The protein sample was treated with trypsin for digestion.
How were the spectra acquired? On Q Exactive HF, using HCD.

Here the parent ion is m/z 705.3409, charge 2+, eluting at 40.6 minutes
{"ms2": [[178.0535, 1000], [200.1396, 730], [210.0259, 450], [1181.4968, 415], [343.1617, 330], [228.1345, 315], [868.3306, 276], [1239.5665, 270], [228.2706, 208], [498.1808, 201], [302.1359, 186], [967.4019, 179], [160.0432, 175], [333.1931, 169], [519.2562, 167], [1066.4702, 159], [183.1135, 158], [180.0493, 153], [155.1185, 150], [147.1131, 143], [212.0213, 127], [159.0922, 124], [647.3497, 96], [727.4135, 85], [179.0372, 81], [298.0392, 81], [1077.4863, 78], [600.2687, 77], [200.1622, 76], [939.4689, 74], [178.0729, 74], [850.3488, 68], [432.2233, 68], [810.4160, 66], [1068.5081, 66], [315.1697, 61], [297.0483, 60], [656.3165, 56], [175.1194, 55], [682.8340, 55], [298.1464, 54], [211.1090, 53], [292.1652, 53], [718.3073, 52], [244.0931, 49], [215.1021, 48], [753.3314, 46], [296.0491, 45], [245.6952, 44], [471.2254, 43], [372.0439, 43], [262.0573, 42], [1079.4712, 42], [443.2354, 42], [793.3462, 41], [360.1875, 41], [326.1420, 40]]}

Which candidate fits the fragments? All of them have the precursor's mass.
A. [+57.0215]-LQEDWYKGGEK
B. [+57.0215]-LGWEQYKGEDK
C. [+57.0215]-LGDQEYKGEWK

C - [+57.0215]-LGDQEYKGEWK. How many b and y ions match? 3 for A, 3 for B and 11 for C.

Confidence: 85%
Fragment ions: 147.1131 [y1 +K]; 333.1931 [y2 +W]; 519.2562 [y4 +GE]; 647.3497 [y5 +K]; 810.4160 [y6 +Y]; 1239.5665 [y10]; 228.1345 [b2 +[+57.0215]-LG]; 343.1617 [b3 +D]; 471.2254 [b4 +Q]; 600.2687 [b5 +E]; 1077.4863 [b9]; 200.1396 [a2]; 315.1697 [a3]; 159.0922 [imm. W]